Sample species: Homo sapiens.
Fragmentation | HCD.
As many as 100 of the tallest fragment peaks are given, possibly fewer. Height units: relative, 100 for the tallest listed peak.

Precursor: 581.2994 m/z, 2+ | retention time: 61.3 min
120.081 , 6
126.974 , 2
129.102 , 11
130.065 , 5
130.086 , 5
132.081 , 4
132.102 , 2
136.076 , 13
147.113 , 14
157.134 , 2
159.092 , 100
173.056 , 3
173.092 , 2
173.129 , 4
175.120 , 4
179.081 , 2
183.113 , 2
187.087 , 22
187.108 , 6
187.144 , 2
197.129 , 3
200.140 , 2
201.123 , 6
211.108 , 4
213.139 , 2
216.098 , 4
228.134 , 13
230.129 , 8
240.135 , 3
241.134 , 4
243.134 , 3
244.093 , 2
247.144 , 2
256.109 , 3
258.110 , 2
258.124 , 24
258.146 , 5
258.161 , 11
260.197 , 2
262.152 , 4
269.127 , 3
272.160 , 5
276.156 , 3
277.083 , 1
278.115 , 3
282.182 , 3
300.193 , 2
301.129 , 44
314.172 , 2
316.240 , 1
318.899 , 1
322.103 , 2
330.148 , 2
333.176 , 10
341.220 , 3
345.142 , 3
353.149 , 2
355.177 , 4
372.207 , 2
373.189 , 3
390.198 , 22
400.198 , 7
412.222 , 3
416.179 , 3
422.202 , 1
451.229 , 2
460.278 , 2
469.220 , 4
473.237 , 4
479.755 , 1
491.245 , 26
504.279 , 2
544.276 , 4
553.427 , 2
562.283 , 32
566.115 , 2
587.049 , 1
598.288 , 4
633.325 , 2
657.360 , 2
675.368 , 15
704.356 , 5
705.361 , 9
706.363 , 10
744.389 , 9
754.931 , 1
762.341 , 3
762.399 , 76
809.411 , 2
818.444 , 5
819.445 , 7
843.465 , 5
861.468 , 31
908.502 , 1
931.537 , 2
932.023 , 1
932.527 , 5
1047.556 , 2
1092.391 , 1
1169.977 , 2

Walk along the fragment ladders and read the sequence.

The 2+ precursor ion, m/z 581.2994, has neutral mass 1160.584 Da.

y series | from C-terminus | start H2O + H+ (19.018):
y1 147.113: +128.095 = K
y2 276.156: +129.043 = E
y3 333.176: +57.020 = G
y4 390.198: +57.022 = G
y5 491.245: +101.047 = T
y6 562.283: +71.038 = A
y7 675.368: +113.085 = L/I
y8 762.399: +87.031 = S
y9 861.468: +99.069 = V
y10 1047.556: +186.088 = W
Final y -> MH+: 114.04 = a gap consistent with N, or G + G

Starting from a proton (1.007), the b series reads from the N-terminus:
b2 301.129: +300.122 = possibly H + Y, or N + W
b3 400.198: +99.069 = V

These singly charged ions give only part of the sequence: (114.04 Da)WVSLATGGEK. L stands for leucine or isoleucine, which have the same mass.

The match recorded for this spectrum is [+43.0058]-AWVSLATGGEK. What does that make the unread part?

114.04 = [+43.0058]-A (calculated 114.043)
Calculated mass 1160.583 Da; observed 1160.584 Da.

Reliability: 99%
Peak annotations: 159.092 imm W; 762.399 y8; 301.129 b2; 562.283 y6; 861.468 y9; 491.245 y5; 390.198 y4; 675.368 y7; 147.113 y1; 129.102 y1-18; 333.176 y3; 744.389 y8-18; 400.198 b3; 187.108 int(VS); 201.123 int(SL); 130.086 y1-17; 272.160 int(SLA); 258.146 y2-18; 216.098 int(TGG); 473.237 y5-18; 544.276 y6-18; 173.129 int(SL-28); 469.220 b4-18; 276.156 y2; 345.142 int(TGGE); 282.182 int(VSL-18); 373.189 y8-17^2; 244.093 int(GGE); 173.092 int(AT); 183.113 int(SL-18); 657.360 y7-18; 1047.556 y10; 372.207 a3; 300.193 int(VSL)